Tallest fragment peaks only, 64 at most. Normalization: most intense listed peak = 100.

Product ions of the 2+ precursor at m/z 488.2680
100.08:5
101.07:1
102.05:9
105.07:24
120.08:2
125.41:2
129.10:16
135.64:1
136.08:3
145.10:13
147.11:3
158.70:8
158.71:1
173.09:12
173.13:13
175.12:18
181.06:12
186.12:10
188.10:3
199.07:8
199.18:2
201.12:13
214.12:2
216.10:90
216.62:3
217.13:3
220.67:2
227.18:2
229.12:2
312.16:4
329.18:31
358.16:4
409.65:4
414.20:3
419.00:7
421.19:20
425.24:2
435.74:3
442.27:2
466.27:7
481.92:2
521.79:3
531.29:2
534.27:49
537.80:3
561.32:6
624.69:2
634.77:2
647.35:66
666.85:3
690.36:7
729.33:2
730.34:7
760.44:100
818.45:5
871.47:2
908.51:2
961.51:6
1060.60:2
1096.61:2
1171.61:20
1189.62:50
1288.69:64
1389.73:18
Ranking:
1) SQLLIMDR: 0.99
PTMs: none
Chemical formula: C41H74N12O13S
Monoisotopic mass: 974.5219 Da
Precursor error: -0.5 ppm
Share of listed intensity explained: 51%
Bond coverage: 5 of 7
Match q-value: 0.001
What each peak is: 175.12 [y1 +R] | 421.19 [y3 +MD] | 534.27 [y4 +I] | 647.35 [y5 +L] | 760.44 [y6 +L] | 216.10 [b2 +SQ] | 329.18 [b3 +L] | 442.27 [b4 +L] | 871.47 [y7-NH3] | 435.74 [y7-H2O²⁺] | 199.07 [b2-NH3] | 312.16 [b3-NH3] | 425.24 [b4-NH3] | 188.10 [a2] | 199.18 [internal-LL-CO] | 227.18 [internal-LL] | 101.07 [imm(Q)]

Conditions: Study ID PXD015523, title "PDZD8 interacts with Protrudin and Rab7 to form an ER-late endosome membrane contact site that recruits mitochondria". Species: Homo sapiens. Conditions of this sample: strain: HCT116; material: cells; treatment: DSP crosslinking; extract: immunoprecipitation, on-bead tryptic digest. The digesting enzyme was trypsin. Spectra from Q Exactive Plus. Multiply charged fragments may be listed at their singly charged m/z, since the data were charge-deconvoluted.